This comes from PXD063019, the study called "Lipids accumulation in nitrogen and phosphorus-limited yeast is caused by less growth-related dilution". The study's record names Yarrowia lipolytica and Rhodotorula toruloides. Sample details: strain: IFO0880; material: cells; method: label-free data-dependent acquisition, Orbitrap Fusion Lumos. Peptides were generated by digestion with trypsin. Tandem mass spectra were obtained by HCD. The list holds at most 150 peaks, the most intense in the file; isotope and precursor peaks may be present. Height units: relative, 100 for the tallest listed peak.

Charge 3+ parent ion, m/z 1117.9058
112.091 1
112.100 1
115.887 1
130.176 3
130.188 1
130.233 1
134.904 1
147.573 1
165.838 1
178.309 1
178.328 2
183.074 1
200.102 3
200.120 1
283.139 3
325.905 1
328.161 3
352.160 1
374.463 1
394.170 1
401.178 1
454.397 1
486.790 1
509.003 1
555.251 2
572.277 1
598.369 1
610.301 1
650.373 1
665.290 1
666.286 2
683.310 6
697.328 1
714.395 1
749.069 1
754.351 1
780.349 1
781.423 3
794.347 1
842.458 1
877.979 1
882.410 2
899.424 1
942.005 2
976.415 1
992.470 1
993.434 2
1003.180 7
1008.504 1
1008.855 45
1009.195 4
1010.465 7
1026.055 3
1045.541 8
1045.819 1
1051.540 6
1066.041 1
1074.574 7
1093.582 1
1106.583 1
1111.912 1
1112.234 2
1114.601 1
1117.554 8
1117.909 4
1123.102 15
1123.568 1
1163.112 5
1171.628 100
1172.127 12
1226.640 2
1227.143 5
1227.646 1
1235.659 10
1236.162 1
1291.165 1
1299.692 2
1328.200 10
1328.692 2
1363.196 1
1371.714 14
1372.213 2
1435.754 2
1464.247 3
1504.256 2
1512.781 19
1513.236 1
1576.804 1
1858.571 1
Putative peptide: AQQPGQSGQQPPPPAQAQQQQQAAFRPLNVR
Reliability: 99%
Modifications: none; Chemical formula: C143H227N49O45; Calculated monoisotopic mass: 3350.6981 Da; Explained intensity: 82%; Bond coverage: 19 of 30; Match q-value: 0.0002; Protein match: BY PROTMAP: gi|472588572|gb|EMS26044.1| paired amphipathic helix protein Sin3a [Rhodosporidium toruloides NP11] gi|647396361|emb|CDR38474.1| RHTO0S03e09912g1_1 [Rhodosporidium toruloides] (FGENESH: predicted gene_1.462, A0A0K3CBT2); Stretches of unproven order: A1-Q2, P14-A15, Q21-A23, A24-R26, P27-R31
Identified fragments: 183.074 = b2-NH3; 200.102 = b2; 283.139 = internal QPG; 328.161 = b3; 401.178 = internal QSGQ; 486.790 = y8++; 555.251 = internal PGQSGQ; 598.369 = y5; 610.301 = b6; 650.373 = y11++; 697.328 = b7; 714.395 = y12++; 754.351 = b8; 842.458 = y14++; 877.979 = y15++; 882.410 = b9; 942.005 = y16++; 992.470 = b10-H2O; 993.434 = b10-NH3; 1008.855 = y28+++; 1009.195 = y28+++ isotope; 1010.465 = b10; 1026.055 = y18++; 1051.540 = y29+++; 1074.574 = y19++; 1111.912 = precursor-H2O+++; 1114.601 = y20-NH3++; 1117.909 = precursor+++; 1123.102 = y20++; 1163.112 = y21-NH3++; 1171.628 = y21++; 1172.127 = y21++ isotope; 1227.143 = y22-NH3++; 1227.646 = y22-NH3++ isotope; 1235.659 = y22++; 1236.162 = y22++ isotope; 1291.165 = y23-NH3++; 1299.692 = y23++; 1328.200 = y24++; 1328.692 = y24++ isotope; 1363.196 = y25-NH3++; 1371.714 = y25++; 1372.213 = y25++ isotope; 1435.754 = y26++; 1464.247 = y27++; 1504.256 = y28-NH3++; 1512.781 = y28++; 1576.804 = y29++